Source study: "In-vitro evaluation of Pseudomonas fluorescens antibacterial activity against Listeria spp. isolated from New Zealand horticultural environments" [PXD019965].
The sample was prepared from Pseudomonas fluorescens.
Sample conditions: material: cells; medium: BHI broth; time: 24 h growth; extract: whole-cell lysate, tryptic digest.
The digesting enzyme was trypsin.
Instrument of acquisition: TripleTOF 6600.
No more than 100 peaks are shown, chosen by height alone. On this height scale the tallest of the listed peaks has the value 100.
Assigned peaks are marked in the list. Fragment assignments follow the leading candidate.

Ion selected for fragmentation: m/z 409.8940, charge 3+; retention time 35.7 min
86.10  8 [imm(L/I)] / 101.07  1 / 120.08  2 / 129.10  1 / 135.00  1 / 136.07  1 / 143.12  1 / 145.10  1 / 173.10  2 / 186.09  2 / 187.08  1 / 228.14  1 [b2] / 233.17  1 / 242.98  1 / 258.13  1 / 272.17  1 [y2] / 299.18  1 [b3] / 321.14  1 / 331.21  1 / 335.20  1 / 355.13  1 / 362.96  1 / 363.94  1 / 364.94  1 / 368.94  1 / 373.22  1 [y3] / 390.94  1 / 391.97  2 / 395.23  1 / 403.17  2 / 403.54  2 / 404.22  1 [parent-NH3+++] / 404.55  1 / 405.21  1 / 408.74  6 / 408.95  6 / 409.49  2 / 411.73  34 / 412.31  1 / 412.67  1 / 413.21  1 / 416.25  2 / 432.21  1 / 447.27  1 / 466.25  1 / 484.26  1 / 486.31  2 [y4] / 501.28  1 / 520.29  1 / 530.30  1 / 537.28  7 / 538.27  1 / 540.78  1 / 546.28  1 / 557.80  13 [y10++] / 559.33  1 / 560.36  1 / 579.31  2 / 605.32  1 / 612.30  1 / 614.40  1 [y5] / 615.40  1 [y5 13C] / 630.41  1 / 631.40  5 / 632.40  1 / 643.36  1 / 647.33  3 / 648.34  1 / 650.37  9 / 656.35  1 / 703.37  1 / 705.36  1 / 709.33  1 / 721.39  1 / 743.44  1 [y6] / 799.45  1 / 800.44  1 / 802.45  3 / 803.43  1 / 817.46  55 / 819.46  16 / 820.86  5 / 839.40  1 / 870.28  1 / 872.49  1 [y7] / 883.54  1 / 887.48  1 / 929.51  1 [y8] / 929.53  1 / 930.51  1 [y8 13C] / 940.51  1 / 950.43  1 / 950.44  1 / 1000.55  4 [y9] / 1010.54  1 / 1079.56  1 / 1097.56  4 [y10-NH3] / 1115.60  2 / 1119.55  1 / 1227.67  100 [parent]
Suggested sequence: INAGEEKITPR
Assignment confidence: 0.90
Next best: none in contention
Chemical formula: C52H90N16O18 | Calculated mass: 1226.6619 Da | Explained intensity: 39% | Cleavages seen: 9 of 10 | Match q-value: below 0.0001 | Source protein: RNA polymerase-associated protein RapA (rapA, C3K902) | Organism: Pseudomonas fluorescens | Neutral mass: 1226.660 Da